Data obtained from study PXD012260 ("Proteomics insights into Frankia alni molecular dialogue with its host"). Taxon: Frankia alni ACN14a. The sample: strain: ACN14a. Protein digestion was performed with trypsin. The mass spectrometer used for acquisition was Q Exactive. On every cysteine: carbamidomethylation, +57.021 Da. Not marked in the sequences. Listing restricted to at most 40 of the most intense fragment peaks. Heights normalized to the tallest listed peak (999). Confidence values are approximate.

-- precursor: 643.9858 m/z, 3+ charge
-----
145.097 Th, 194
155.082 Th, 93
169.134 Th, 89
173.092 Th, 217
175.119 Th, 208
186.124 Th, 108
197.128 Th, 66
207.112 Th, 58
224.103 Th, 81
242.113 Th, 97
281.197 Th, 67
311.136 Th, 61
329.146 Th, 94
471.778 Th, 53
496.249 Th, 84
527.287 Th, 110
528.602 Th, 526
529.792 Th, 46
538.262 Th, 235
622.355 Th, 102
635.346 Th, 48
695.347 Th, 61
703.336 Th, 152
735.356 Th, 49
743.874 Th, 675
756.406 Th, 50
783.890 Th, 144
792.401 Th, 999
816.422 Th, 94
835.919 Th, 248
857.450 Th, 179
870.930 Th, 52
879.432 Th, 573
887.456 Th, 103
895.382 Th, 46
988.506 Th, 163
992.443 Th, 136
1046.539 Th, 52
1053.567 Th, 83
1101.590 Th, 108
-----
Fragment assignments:
y1+: 175.119
y4+: 538.262
y8+: 895.382
y9+: 992.443
y12++: 695.347
y13++: 743.874
y14++: 792.401
y15++: 835.919
y16++: 879.432
b2+: 173.092
y13-NH3++: 735.356
y14-NH3++: 783.890
b2-H2O+: 155.082
b3-H2O+: 242.113
b4-H2O+: 329.146
a2+: 145.097
Call: ATSSPPQRLPGNADSFER
Confidence: 99%
Other possibilities: none found
Chemical formula: C81H128N26O29 | Mass error: +0.8 ppm | Cleavages seen: 9 of 17 | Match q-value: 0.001 | Species: Frankia alni | Termini: one end was not made by the enzyme